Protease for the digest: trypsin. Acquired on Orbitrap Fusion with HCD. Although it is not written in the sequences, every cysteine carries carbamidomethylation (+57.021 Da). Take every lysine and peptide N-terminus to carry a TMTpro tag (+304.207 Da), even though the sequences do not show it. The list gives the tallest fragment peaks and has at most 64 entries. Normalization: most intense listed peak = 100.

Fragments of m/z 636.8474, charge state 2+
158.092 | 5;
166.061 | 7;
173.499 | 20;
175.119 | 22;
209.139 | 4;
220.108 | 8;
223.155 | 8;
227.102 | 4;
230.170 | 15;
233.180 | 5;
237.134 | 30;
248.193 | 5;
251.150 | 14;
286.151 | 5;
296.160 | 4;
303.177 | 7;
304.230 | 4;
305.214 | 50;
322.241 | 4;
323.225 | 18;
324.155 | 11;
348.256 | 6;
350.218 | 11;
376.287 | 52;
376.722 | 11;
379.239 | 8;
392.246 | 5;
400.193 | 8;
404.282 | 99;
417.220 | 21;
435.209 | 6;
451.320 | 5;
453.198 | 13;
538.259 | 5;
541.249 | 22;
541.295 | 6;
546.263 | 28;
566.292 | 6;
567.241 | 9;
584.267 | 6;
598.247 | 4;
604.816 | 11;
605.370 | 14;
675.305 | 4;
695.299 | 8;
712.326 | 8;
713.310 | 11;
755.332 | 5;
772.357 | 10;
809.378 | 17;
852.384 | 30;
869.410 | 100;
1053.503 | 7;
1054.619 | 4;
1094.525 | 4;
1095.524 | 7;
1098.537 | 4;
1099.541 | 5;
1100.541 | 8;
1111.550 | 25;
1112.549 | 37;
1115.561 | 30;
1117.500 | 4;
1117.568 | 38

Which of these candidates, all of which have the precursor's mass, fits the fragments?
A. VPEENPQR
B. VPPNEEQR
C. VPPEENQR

Answer: C, VPPEENQR.

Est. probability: 99%
Fragment assignments:
| m/z | ion |
|---|---|
| 158.092 | y1-NH3 |
| 175.119 | y1 |
| 227.102 | int PE |
| 286.151 | y2-NH3 |
| 303.177 | y2 |
| 305.214 | tag ion |
| 324.155 | int PPE |
| 376.287 | a1 |
| 400.193 | y3-NH3 |
| 404.282 | b1 |
| 417.220 | y3 |
| 435.209 | y7++ |
| 453.198 | int PPEE |
| 546.263 | y4 |
| 567.241 | int PPEEN |
| 598.247 | int PEENQ |
| 675.305 | y5 |
| 695.299 | int PPEENQ |
| 755.332 | y6-NH3 |
| 772.357 | y6 |
| 852.384 | y7-NH3 |
| 869.410 | y7 |